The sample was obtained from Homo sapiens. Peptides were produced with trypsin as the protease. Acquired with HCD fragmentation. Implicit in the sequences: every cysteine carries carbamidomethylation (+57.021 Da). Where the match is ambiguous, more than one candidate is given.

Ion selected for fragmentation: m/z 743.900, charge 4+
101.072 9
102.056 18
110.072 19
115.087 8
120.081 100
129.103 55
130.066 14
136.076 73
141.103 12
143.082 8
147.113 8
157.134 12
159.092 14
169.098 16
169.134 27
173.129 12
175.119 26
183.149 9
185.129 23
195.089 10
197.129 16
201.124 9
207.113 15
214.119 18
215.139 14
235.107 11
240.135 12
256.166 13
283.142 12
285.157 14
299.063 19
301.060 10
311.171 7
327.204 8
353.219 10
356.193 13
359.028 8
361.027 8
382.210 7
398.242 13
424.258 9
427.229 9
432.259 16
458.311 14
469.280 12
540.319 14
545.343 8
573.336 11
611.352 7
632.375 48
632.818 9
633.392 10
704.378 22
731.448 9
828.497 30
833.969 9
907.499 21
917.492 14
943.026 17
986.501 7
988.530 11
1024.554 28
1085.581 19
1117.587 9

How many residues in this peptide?
A total of 31 residues.

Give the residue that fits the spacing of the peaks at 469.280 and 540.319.
The observed gap, 71.039, agrees with the residue mass of alanine (A), 71.037.

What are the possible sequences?
1) LAAAAAAAQSVYAFSARPLAGGEPVSLGSLR, probability 90%

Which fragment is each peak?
{"175.119": "y(1)", "432.259": "y(4)", "545.343": "y(5)", "632.375": "y(6)", "731.448": "y(7)", "828.497": "y(8)", "833.969": "y(17)^2", "907.499": "y(18)^2", "943.026": "y(19)^2", "1024.554": "y(20)^2", "185.129": "b(2)", "256.166": "b(3)", "327.204": "b(4)", "398.242": "b(5)", "469.280": "b(6)", "540.319": "b(7)", "611.352": "b(8)", "157.134": "a(2)", "115.087": "int. AA-28", "143.082": "int. AA", "169.134": "int. PV-28", "173.129": "int. SL-28", "197.129": "int. PV", "201.124": "int. SL", "207.113": "int. YA-28", "214.119": "int. AAA", "235.107": "int. YA", "285.157": "int. AAAA", "101.072": "Q immonium", "102.056": "E immonium", "120.081": "F immonium", "136.076": "Y immonium"}
Likely also present: GHNCPKPVLNFYEANFPANVMDVIAR (4+), giving b(2) 195.089, y(4) 458.311, y(5) 573.336, y(6) 704.378, y(8) 917.492, y(9) 988.530, y(10) 1085.581